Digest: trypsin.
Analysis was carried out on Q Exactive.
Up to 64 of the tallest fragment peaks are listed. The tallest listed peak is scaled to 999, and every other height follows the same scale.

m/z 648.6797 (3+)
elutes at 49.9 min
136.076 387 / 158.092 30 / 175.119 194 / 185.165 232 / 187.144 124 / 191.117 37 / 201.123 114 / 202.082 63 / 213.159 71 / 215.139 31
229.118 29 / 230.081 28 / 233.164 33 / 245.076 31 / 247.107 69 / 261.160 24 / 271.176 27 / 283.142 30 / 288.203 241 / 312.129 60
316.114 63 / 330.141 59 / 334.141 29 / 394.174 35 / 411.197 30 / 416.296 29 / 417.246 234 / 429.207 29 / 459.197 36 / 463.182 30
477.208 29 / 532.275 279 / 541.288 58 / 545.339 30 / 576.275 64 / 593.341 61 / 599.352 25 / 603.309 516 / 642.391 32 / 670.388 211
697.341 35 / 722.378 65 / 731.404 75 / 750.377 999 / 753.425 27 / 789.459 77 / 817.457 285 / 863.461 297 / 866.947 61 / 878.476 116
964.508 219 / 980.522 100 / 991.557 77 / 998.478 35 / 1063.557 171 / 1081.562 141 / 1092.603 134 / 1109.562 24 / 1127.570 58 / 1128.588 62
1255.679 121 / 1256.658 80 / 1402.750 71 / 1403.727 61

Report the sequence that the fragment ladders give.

Precursor: m/z 648.6797; charge: 3+; neutral mass: 1943.017 Da.

y fragments, read from the C-terminus, starting with one water and one proton (19.018):
y1 175.119: +156.101 = R
y2 288.203: +113.084 = L/I
y3 417.246: +129.043 = E
y4 532.275: +115.029 = D
y5 603.309: +71.034 = A
y6 750.377: +147.068 = F
y7 863.461: +113.084 = L/I
y8 964.508: +101.047 = T
y9 1127.570: +163.062 = Y
From the final y ion to the whole peptide (MH+): 816.45 = a stretch that the mass alone does not identify

Starting from a proton (1.007), the b series reads from the N-terminus:
b? 599.352: +598.345 = a stretch that the mass alone does not identify
b? 670.388: +71.036 = A
b? 817.457: +147.069 = F
b? 980.522: +163.065 = Y
b? 1081.562: +101.040 = T

Putting the steps together: <598.345>AFYTLFADELR. This is not a full sequence. L = Leu or Ile.

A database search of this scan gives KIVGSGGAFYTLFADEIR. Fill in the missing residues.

The gap of 598.345 is KIVGSGG, calculated 598.344.
The whole peptide comes to 1943.015 Da, against 1943.017 measured.

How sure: almost certain
Interpreted peaks: 750.38 y(6); 603.31 y(5); 136.08 imm. Y; 863.46 y(7); 817.46 b(9); 532.28 y(4); 288.20 y(2); 417.25 y(3); 185.17 int. IV-28; 964.51 y(8); 670.39 b(8); 175.12 y(1); 1063.56 b(11)-18; 1081.56 b(11); 187.14 int. TL-28; 980.52 b(10); 789.46 a(9); 213.16 int. IV; 316.11 int. ADE; 202.08 int. GSG; 541.29 b(11)^2; 1127.57 y(9); 233.16 int. LF-28; 642.39 a(8); 215.14 int. TL; 245.08 int. DE; 158.09 y(1)-17; 463.18 int. FADE; 334.14 int. FAD; 271.18 y(2)-17; 599.35 b(7); 1109.56 y(9)-18; 261.16 int. LF